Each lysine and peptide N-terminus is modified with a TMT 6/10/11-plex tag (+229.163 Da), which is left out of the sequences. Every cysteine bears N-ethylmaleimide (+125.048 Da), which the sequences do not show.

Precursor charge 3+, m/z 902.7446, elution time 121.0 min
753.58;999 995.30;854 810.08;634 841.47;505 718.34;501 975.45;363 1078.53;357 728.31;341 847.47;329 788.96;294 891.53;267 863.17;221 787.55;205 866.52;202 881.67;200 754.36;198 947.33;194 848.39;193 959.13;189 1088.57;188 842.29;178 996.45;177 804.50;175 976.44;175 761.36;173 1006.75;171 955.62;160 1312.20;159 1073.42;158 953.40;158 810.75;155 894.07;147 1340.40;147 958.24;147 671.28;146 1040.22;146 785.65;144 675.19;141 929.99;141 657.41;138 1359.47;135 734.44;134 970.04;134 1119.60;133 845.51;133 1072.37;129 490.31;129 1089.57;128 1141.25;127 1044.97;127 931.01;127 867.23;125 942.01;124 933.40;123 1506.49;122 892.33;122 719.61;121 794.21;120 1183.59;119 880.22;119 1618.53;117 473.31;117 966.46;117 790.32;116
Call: CNCDCTNFLLQECNK
Confidence: good, 90%
Molecular formula: C109[13C]8H178N26[15N]2O37S4 | Calculated monoisotopic mass: 2705.2000 Da | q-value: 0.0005 | From protein: Mediator of RNA polymerase II transcription subunit 24 (Med24, Q99K74) | Location: 355-369 | Measured neutral mass: 2705.212 Da | Residues whose order the peaks leave open: C1-N7, N14-K15
Matched peaks:
y2	490.31
y3	718.34
y4	847.47
y5	975.45
y6	1088.57
y8++	675.19
b8++	753.58
b9	1618.53
b9++	810.08
b10++	866.52
b12++	995.30
y2-NH3	473.31
y4 M+1	848.39
y5 M+1	976.44
y6 M+1	1089.57

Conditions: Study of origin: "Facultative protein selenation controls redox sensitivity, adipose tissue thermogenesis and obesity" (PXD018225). Source organism: Mus musculus. Peptides were produced with trypsin as the protease. Peptides were fragmented with CID and the spectra were recorded on LTQ Orbitrap Velos. Fragment tolerance: 0.5 m/z.